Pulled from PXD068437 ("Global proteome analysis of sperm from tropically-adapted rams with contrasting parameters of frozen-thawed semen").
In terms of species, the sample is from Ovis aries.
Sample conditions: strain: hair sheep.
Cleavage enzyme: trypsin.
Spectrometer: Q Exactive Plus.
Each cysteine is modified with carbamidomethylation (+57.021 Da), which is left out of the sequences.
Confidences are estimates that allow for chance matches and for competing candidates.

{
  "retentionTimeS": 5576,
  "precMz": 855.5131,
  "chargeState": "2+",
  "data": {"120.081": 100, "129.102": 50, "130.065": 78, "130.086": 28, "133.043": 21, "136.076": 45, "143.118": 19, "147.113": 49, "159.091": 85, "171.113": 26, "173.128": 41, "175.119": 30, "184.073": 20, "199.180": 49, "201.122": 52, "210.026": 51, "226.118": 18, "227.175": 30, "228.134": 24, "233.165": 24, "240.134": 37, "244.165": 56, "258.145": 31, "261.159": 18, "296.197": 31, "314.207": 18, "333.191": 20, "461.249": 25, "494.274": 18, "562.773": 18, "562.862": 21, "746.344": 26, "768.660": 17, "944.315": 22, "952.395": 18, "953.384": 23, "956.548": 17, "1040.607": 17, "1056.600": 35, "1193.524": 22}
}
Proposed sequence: LISLNLTGNLINSLPK
Probability: 90%
PTMs: none; Chemical formula: C77H136N20O23; Mass error: +1.7 ppm; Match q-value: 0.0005; From protein: Leucine rich repeats and death domain containing 1 (LRRD1, A0AC11BPY2); Residues: 315-330; Species: Ovis aries; Observed mass: 1709.012 Da; Order taken from the database: L4-L6, T7-L14
Marked peaks:
147.113  y1+
244.165  y2+
1056.600  y10+
227.175  b2+
314.207  b3+
129.102  y1-H2O+
130.086  y1-NH3+
296.197  b3-H2O+
199.180  a2+